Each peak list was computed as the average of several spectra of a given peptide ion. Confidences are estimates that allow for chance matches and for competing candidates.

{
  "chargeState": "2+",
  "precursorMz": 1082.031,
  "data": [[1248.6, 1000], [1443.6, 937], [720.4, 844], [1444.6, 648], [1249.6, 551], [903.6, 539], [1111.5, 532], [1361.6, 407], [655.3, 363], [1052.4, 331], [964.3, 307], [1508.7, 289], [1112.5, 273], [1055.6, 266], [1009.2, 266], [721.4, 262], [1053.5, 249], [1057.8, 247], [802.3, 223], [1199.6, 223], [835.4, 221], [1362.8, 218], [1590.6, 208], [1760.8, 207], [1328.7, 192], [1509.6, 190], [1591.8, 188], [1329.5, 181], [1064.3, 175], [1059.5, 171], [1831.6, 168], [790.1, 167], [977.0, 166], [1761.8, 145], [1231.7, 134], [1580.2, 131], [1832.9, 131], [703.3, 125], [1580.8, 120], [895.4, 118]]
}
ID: E[Glu->pyro-Glu]VFPEAFIHFEDFGLANAK
Estimated confidence: secure, 99%
Lower-ranked matches: none found
PTMs: cyclisation to pyroglutamate on E1
Formula: C104H143N23O28
Theoretical neutral mass: 2162.0473 Da
Bonds covered: 12 of 18
Protein: NAD-dependent malic enzyme (mae2, P40375)
Position in protein: 238-256
Residues the ladder does not order: E1-V2, P4-A6, G14-L15, A16-A18
Annotated peaks:
720.4 y(7)
835.4 y(8)
964.3 y(9)
1111.5 y(10)
1248.6 y(11)
1361.6 y(12)
1508.7 y(13)
903.6 y(16)++
977.0 y(17)++
655.3 b(6)
802.3 b(7)
1052.4 b(9)
1199.6 b(10)
1328.7 b(11)
1443.6 b(12)
1590.6 b(13)
1760.8 b(15)
1009.2 b(18)++
703.3 y(7)-NH3
721.4 y(7) isotope
1053.5 b(9) isotope
1112.5 y(10) isotope
1249.6 y(11) isotope
1329.5 b(11) isotope
1444.6 b(12) isotope
1509.6 y(13) isotope
1761.8 b(15) isotope

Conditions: The specimen is from Schizosaccharomyces pombe. Fragmentation = CID. Low-resolution MS/MS; allow 0.5 m/z on fragment masses.